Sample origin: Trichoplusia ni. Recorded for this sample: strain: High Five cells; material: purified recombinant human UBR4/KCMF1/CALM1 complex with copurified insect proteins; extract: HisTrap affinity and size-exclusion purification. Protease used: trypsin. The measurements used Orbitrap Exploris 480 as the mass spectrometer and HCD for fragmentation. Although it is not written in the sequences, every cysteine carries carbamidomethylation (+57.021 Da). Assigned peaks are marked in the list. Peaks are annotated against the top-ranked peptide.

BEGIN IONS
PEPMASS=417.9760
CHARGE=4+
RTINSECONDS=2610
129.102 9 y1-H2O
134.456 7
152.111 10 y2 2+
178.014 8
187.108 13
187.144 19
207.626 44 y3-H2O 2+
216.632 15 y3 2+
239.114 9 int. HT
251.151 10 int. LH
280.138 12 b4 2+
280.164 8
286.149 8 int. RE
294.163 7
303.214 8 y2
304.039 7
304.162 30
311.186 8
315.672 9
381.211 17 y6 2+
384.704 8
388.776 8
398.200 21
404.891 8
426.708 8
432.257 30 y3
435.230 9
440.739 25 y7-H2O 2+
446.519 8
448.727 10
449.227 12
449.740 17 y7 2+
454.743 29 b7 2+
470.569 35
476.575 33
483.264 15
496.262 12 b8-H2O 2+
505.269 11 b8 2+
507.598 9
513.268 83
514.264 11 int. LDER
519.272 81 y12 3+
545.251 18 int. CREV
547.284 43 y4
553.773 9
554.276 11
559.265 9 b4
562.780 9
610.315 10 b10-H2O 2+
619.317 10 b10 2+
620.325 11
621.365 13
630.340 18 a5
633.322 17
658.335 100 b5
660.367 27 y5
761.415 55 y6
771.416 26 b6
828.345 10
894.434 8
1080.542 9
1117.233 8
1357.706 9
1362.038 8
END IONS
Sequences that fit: {"LCREVLHTLDERK": "very strong, 99%"}
Mods: only the fixed ones; Monoisotopic mass: 1667.8777 Da; Share of listed intensity explained: 57%; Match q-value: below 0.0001; Protein: Zinc finger protein Xfin-like (LOC113502147, A0A7E5WG01); Organism: Trichoplusia ni; Neutral mass: 1667.875 Da